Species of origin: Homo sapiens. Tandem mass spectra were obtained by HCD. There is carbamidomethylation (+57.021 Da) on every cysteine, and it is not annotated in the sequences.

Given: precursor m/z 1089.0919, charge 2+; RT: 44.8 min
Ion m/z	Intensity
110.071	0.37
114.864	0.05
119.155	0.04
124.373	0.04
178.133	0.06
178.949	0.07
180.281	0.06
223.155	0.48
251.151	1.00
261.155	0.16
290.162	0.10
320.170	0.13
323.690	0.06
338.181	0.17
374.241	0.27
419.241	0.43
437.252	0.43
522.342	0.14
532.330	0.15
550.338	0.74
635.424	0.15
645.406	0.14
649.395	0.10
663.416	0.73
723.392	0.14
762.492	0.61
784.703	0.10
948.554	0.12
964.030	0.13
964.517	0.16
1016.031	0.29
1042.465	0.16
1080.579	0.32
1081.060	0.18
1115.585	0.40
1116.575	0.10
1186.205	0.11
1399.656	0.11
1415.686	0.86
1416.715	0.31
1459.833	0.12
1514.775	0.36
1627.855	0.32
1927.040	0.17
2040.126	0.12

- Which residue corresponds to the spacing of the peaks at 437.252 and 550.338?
  A residue mass of 113.084, that of leucine or isoleucine (L/I), matches the observed gap of 113.086.

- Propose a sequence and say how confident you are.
  HLSVILVGENPASHSYVLNK, probability 99%

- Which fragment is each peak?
    261.16 y2
  374.24 y3
  723.39 y6
  1115.59 y10
  1415.69 y13
  1514.78 y14
  1627.86 y15
  1927.04 y18
  964.03 y18²⁺
  2040.13 y19
  251.15 b2
  338.18 b3
  437.25 b4
  550.34 b5
  663.42 b6
  762.49 b7
  948.55 b9
  1016.03 b19²⁺
  320.17 b3-H2O
  419.24 b4-H2O
  532.33 b5-H2O
  645.41 b6-H2O
  223.16 a2
  522.34 a5
  635.42 a6
  1080.58 prec-NH3²⁺
  110.07 H immonium